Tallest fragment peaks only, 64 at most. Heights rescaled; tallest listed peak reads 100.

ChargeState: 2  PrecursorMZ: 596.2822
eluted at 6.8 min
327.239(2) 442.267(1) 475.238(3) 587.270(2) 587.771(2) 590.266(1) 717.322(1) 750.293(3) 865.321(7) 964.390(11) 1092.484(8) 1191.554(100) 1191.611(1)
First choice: VKVDC[+57.0215]DHYR - 99%
Share of listed intensity explained: 99%
Bonds covered: 6 of 8
Measured neutral mass: 1190.550 Da
Residues whose order the peaks leave open: H7-R9
Explained peaks:
| m/z | ion |
|---|---|
| 1191.554 | prec |
| 964.390 | y7 |
| 1092.484 | y8 |
| 865.321 | y6 |
| 750.293 | y5 |
| 475.238 | y3 |
| 327.239 | b3 |
| 587.771 | prec-NH3++ |
| 587.270 | prec-H2O++ |
| 442.267 | b4 |
| 590.266 | y4 |
| 717.322 | b6 |

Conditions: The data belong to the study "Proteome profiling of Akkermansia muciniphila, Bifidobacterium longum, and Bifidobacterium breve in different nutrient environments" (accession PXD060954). Sample source (organism): Akkermansia muciniphila ATCC BAA-835. Experimental condition: strain: ATCC BAA-835; treatment: monoculture; medium: BHI base medium; material: cell pellet; time: 24 h. Proteins were subjected to digestion with trypsin. The instrument was timsTOF Pro.